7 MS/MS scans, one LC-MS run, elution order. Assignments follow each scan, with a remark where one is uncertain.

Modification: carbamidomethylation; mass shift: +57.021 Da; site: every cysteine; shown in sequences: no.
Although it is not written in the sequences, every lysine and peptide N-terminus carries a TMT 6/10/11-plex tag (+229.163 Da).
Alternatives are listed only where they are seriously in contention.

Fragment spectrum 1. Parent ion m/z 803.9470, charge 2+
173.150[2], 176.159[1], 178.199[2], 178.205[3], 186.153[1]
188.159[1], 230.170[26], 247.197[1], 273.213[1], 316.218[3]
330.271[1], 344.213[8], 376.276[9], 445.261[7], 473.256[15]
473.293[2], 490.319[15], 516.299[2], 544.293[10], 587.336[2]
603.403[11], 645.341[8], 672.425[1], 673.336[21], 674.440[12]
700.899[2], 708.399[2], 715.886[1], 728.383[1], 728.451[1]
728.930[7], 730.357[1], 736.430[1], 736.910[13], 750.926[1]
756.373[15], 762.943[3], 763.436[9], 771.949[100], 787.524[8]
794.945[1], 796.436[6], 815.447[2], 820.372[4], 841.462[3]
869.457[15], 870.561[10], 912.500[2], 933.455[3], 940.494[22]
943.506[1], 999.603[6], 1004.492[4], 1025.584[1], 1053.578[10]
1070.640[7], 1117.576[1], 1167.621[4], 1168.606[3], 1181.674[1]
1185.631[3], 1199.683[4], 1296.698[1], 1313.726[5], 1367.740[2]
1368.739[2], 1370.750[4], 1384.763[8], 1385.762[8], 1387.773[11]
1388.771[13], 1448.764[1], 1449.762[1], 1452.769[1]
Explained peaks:
- cleaved tag, 230.17
- a1, 316.22
- b1, 344.21
- y1, 376.28
- a2, 445.26
- b2, 473.26
- y2-NH3, 473.29
- y2, 490.32
- a3, 516.30
- b3, 544.29
- y3, 603.40
- a4, 645.34
- b4, 673.34
- y4, 674.44
- b5-CH4SO, 756.37
- precursor-CH4SO++, 771.95
- y5, 787.52
- precursor-H2O++, 794.95
- b5, 820.37
- b6-CH4SO, 869.46
- y6-CH4SO, 870.56
- b6, 933.46
- b7-CH4SO, 940.49
- y7-CH4SO, 999.60
- b7, 1004.49
- b8-CH4SO, 1053.58
- y8-CH4SO, 1070.64
- b8, 1117.58
- b9-CH4SO, 1167.62
- y9-CH4SO, 1199.68
Peptide call: NEAEM[Oxidation]LAINK
Posterior probability: 99%
Theoretical neutral mass: 1605.8802 Da; Mass error: -0.5 ppm; Matched intensity: 72%; Bond coverage: 9 of 9; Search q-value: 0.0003

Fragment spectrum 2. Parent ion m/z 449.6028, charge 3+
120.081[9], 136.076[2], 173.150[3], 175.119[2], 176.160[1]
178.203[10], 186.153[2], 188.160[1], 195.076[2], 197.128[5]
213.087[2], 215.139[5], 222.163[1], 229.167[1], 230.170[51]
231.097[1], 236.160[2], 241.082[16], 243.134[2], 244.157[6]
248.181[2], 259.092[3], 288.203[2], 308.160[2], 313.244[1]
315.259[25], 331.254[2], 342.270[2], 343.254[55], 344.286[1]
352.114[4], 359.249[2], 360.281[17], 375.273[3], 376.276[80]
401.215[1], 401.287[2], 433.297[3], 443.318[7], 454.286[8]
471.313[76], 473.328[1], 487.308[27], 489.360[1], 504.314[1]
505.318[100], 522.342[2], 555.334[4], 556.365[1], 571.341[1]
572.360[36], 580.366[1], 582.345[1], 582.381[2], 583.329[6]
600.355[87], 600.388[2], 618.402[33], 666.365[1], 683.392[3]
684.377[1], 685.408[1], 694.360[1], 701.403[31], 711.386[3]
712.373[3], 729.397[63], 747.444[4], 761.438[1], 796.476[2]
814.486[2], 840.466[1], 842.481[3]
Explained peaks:
- EL-CO internal, 215.14
- cleaved tag, 230.17
- EE-CO internal, 231.10
- EE-H2O internal, 241.08
- EL internal, 243.13
- y2-H2O++, 244.16
- EE internal, 259.09
- a1, 315.26
- b1, 343.25
- y1-NH3, 359.25
- y1, 376.28
- a2, 443.32
- b2-NH3, 454.29
- b2, 471.31
- y2-H2O, 487.31
- y2, 505.32
- a3, 572.36
- b3-H2O, 582.35
- b3-NH3, 583.33
- b3, 600.36
- y3-H2O, 600.39
- y3, 618.40
- a4, 701.40
- b4-H2O, 711.39
- b4-NH3, 712.37
- b4, 729.40
- y4, 747.44
- a5, 814.49
- b5, 842.48
Peptide call: IQEELEK
Posterior probability: 70%
Could also be: LQEELEK (confidence 20%)
The I/L forms fit the peaks equally well.

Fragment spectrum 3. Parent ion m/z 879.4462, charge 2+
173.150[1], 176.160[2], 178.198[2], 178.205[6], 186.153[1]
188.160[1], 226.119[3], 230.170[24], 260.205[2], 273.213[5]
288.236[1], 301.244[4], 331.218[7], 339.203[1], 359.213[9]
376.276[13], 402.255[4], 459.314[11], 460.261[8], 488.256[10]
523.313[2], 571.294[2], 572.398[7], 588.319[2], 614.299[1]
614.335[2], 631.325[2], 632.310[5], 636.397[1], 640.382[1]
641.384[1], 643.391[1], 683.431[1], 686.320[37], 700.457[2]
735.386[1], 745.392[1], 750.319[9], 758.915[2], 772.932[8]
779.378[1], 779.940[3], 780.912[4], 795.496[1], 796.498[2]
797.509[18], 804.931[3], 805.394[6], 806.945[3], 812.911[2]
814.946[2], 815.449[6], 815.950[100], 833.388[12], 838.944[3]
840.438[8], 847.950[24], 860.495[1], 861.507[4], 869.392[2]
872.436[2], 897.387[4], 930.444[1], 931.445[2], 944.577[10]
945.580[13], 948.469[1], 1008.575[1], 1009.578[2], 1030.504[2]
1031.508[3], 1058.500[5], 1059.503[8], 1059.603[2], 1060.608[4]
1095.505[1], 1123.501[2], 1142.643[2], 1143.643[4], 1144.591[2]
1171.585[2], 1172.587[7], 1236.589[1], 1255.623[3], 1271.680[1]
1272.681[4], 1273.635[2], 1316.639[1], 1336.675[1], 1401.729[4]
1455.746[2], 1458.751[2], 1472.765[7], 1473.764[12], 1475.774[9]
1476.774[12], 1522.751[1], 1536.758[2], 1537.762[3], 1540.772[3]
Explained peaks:
- cleaved tag, 230.17
- a1, 331.22
- b1, 359.21
- y1, 376.28
- y2-CH4SO, 459.31
- a2, 460.26
- b2, 488.26
- y2, 523.31
- b3-CH4SO, 571.29
- y3-CH4SO, 572.40
- y3, 636.40
- b4-CH4SO, 686.32
- y4-CH4SO, 700.46
- b4, 750.32
- y5-CH4SO, 797.51
- b5-CH4SO, 833.39
- y5, 861.51
- a5, 869.39
- b5, 897.39
- b6-CH4SO, 930.44
- y6-CH4SO, 944.58
- y6, 1008.58
- b7-CH4SO, 1058.50
- y7-CH4SO, 1059.60
- b8-CH4SO, 1171.59
Peptide call: EEM[Oxidation]DFPQLM[Oxidation]K
Posterior probability: 90%
Theoretical neutral mass: 1756.8781 Da; Mass error: -0.2 ppm; Matched intensity: 37%; Bond coverage: 7 of 9; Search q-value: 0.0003

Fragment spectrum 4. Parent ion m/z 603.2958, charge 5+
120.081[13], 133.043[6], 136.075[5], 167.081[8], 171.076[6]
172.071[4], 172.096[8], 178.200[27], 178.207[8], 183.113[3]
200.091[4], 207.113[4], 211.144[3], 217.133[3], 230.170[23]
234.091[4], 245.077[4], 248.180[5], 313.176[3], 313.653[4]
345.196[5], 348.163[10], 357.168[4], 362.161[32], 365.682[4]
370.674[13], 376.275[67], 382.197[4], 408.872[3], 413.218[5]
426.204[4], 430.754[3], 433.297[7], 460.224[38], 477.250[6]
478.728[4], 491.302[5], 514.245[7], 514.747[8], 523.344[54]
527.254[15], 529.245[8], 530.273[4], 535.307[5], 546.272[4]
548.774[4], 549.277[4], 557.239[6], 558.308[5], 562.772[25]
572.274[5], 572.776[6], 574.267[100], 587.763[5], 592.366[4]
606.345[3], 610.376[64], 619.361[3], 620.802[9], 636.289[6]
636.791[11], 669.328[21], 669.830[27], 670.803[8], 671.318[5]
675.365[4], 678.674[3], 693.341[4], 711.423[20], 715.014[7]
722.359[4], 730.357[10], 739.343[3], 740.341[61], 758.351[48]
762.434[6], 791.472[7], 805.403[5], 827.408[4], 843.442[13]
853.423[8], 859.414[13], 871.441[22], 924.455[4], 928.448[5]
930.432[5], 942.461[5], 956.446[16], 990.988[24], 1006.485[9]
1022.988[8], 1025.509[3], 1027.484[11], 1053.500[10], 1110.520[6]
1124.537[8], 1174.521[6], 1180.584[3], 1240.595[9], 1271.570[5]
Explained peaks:
- imm(F), 120.08
- imm(C(cam)), 133.04
- LP internal, 211.14
- cleaved tag, 230.17
- b1, 345.20
- y1, 376.28
- b2, 460.22
- y2, 523.34
- PFER internal, 530.27
- a3, 546.27
- b3-NH3, 557.24
- b3, 574.27
- y3-H2O, 592.37
- y3, 610.38
- y9-NH3++, 636.79
- b4, 671.32
- y4, 711.42
- a5, 730.36
- b5-H2O, 740.34
- b5, 758.35
- a6, 843.44
- b6-H2O, 853.42
- b6, 871.44
- y15-CH4SO++, 990.99
- y15++, 1022.99
Peptide call: DDNPSLPPFERPEAEAM[Oxidation]CTSFK
Posterior probability: 99%
Theoretical neutral mass: 3011.4411 Da; Mass error: +0.5 ppm; Matched intensity: 53%; Bond coverage: 11 of 21; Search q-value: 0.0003

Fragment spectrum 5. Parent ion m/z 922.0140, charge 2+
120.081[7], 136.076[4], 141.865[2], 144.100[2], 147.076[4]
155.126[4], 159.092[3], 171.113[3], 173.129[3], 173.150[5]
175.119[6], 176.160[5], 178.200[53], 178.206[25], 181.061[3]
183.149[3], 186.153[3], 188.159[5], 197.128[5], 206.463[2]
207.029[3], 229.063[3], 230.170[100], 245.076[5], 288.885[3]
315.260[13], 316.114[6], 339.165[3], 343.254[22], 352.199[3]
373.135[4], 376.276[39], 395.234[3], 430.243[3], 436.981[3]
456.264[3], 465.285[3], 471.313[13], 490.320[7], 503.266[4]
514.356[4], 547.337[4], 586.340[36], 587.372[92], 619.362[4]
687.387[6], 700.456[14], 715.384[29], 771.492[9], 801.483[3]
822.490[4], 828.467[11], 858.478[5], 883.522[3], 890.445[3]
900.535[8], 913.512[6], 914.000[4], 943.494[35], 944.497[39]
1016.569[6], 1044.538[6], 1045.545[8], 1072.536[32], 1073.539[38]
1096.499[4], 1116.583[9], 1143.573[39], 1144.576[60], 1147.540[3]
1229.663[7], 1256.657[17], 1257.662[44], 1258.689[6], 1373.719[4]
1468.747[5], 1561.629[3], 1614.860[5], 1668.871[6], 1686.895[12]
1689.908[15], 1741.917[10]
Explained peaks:
- cleaved tag, 230.17
- DE internal, 245.08
- a1, 315.26
- DEA internal, 316.11
- b1, 343.25
- QDE internal, 373.14
- y1, 376.28
- b2, 471.31
- y2, 490.32
- b3, 586.34
- y3, 587.37
- a4, 687.39
- y4, 700.46
- b4, 715.38
- y5, 771.49
- b5, 828.47
- y6, 900.54
- b6, 943.49
- b6 iso1, 944.50
- a7, 1044.54
- b7, 1072.54
- b7 iso1, 1073.54
- b8, 1143.57
- b9, 1256.66
Peptide call: LQDEIDEALPNK
Posterior probability: 99%
Theoretical neutral mass: 1842.0140 Da; Mass error: -0.3 ppm; Matched intensity: 59%; Bond coverage: 11 of 11; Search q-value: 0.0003

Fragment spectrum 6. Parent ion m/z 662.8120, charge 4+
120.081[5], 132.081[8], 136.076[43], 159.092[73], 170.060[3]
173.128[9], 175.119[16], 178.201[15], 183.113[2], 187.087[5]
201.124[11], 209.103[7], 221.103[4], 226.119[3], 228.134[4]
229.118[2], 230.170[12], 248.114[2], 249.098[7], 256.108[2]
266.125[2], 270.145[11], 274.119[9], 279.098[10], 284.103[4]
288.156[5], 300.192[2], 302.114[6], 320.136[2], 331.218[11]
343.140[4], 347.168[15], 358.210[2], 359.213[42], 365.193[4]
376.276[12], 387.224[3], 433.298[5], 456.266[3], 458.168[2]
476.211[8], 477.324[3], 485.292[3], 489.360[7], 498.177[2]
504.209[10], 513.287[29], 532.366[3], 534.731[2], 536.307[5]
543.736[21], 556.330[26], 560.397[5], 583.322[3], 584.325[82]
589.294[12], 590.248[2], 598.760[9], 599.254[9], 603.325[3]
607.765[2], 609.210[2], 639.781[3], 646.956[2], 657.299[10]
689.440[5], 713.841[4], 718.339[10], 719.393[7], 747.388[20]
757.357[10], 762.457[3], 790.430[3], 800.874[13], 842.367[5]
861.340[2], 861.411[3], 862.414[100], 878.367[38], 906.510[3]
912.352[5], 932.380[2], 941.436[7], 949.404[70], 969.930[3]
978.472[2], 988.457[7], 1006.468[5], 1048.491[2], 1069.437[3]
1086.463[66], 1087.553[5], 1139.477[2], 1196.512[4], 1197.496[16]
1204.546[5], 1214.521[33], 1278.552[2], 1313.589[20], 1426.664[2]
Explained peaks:
- imm(Y), 136.08
- imm(W), 159.09
- SI-CO internal, 173.13
- y1, 175.12
- SI-H2O internal, 183.11
- SI internal, 201.12
- HA internal, 209.10
- PGA internal, 226.12
- VQ internal, 228.13
- cleaved tag, 230.17
- WS-H2O internal, 256.11
- QH internal, 266.13
- SSI-H2O internal, 270.15
- WS internal, 274.12
- YD internal, 279.10
- SSI internal, 288.16
- SIV internal, 300.19
- DW internal, 302.11
- a1, 331.22
- y3, 347.17
- b1, 359.21
- VQH internal, 365.19
- SSIV internal, 387.22
- b2, 456.27
- y4, 476.21
- a3, 485.29
- HACE internal, 498.18
- PGAYD internal, 504.21
- b3, 513.29
- y9-H2O++, 534.73
- y9++, 543.74
- a4, 556.33
- b4, 584.33
- y5, 589.29
- y10-H2O++, 598.76
- y10-NH3++, 599.25
- y10++, 607.77
- y11++, 657.30
- y12++, 713.84
- y6, 718.34
- a5, 719.39
- b5, 747.39
- y13++, 757.36
- y14++, 800.87
- y7-NH3, 861.34
- b6, 862.41
- y7, 878.37
- y8-NH3, 932.38
- y8, 949.40
- b7, 1048.49
- y9-NH3, 1069.44
- y9, 1086.46
- y10-H2O, 1196.51
- y10-NH3, 1197.50
- b9-H2O, 1204.55
- y10, 1214.52
- y11, 1313.59
- y12, 1426.66
Peptide call: EPGAYDWSSIVQHACELEGDR
Posterior probability: 99%
Theoretical neutral mass: 2647.2176 Da; Mass error: +0.5 ppm; Matched intensity: 84%; Bond coverage: 19 of 20; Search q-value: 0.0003

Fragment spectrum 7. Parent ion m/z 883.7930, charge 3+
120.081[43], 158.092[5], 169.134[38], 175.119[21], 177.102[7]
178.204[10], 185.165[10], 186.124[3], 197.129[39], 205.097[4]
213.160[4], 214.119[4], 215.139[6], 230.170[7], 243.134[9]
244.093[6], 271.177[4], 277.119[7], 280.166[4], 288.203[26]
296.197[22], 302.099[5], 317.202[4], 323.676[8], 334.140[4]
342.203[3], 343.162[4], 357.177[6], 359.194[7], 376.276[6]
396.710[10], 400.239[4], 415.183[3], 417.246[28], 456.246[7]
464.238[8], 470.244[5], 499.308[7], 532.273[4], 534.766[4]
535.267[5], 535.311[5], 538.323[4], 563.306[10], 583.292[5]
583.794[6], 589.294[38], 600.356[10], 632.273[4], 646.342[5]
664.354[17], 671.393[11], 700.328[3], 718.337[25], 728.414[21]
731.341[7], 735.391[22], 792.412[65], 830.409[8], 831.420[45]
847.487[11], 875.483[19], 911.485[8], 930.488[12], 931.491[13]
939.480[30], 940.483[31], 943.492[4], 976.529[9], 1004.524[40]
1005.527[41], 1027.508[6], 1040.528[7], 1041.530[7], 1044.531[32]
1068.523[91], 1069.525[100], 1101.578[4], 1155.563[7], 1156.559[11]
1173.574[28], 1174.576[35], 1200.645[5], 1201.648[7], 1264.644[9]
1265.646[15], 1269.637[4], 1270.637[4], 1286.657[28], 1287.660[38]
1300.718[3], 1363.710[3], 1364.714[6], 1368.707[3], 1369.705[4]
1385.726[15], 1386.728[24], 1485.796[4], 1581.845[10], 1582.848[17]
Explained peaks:
- imm(F), 120.08
- y1-NH3, 158.09
- PV-CO internal, 169.13
- y1, 175.12
- GF-CO internal, 177.10
- VI-CO internal, 185.17
- NV-CO internal, 186.12
- PV internal, 197.13
- GF internal, 205.10
- VI internal, 213.16
- NV internal, 214.12
- IE-CO internal, 215.14
- cleaved tag, 230.17
- IE internal, 243.13
- EN internal, 244.09
- y2-NH3, 271.18
- FE internal, 277.12
- y2, 288.20
- PVV internal, 296.20
- EGD internal, 302.10
- b1, 317.20
- GFE internal, 334.14
- VIE internal, 342.20
- ENV internal, 343.16
- IEN internal, 357.18
- b2-CH4SO, 400.24
- LEGD internal, 415.18
- y3, 417.25
- VIEN internal, 456.25
- b2, 464.24
- b3-CH4SO, 499.31
- y4, 532.27
- a3, 535.31
- PVVIE internal, 538.32
- b3, 563.31
- y5, 589.29
- b4-CH4SO, 600.36
- b4-H2O, 646.34
- b4, 664.35
- b5-CH4SO, 671.39
- y6-H2O, 700.33
- y6, 718.34
- b6-CH4SO, 728.41
- b5, 735.39
- b6, 792.41
- y7, 831.42
- b7-CH4SO, 875.48
- a7, 911.49
- y8, 930.49
- y8 iso1, 931.49
- b7, 939.48
- b7 iso1, 940.48
- b8-CH4SO, 1004.52
- b8-CH4SO iso1, 1005.53
- y9-NH3, 1027.51
- a8, 1040.53
- a8 iso1, 1041.53
- y9, 1044.53
- b8, 1068.52
- b8 iso1, 1069.53
- b9-CH4SO, 1101.58
- y10-H2O, 1155.56
- y10, 1173.57
- y10 iso1, 1174.58
- b10-CH4SO, 1200.65
- b10-CH4SO iso1, 1201.65
- b10, 1264.64
- y11-NH3, 1269.64
- y11-NH3 iso1, 1270.64
- y11, 1286.66
- y11 iso1, 1287.66
- b11, 1363.71
- y12-NH3, 1368.71
- y12-NH3 iso1, 1369.71
- y12, 1385.73
- y12 iso1, 1386.73
- y14, 1581.85
- y14 iso1, 1582.85
Peptide call: SM[Oxidation]VTAGFEPVVIENVLEGDELR
Posterior probability: 99%
Theoretical neutral mass: 2648.3570 Da; Mass error: +0.1 ppm; Matched intensity: 90%; Bond coverage: 20 of 21; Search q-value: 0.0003

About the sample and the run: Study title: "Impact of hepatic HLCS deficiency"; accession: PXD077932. Sample species: Mus musculus. For digestion, trypsin was used. Instrument used: Orbitrap Fusion Lumos. Fragmentation used: HCD.